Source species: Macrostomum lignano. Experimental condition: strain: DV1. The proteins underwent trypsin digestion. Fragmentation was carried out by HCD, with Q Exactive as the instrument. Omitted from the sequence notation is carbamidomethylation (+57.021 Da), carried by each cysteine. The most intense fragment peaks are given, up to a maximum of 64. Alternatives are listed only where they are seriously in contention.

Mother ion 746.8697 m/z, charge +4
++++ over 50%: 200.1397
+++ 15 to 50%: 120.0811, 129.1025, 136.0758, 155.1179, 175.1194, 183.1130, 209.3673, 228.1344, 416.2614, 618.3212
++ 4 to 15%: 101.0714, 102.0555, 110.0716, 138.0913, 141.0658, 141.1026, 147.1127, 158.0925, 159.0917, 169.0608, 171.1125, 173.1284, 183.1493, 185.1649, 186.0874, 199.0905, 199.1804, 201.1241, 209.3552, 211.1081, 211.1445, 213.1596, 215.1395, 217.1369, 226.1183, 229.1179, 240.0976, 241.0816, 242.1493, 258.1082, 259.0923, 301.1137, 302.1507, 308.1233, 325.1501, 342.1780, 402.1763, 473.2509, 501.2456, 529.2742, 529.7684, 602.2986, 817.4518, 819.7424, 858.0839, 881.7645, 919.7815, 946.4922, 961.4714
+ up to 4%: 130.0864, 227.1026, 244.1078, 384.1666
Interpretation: NLNADLDQLREQLEEEQEAKSDLQR
Match confidence: 45%
Could also be: NLNADLDQIREQLEEEQEAKSDLQR (confidence 45%)
These differ only by I and L, which have the same mass.
Observed mass: 2983.450 Da
Labelled peaks for the first candidate:
y1	175.1194
y3	416.2614
y5	618.3212
y7	817.4518
y8	946.4922
y10(2+)	602.2986
y20(3+)	819.7424
y21(3+)	858.0839
y22(3+)	881.7645
y23(3+)	919.7815
b2	228.1344
b3	342.1780
y1-17	158.0925
y9-17(2+)	529.2742
b2-17	211.1081
b3-17	325.1501
a2	200.1397
int. NAD	301.1137
immonium Q	101.0714
immonium E	102.0555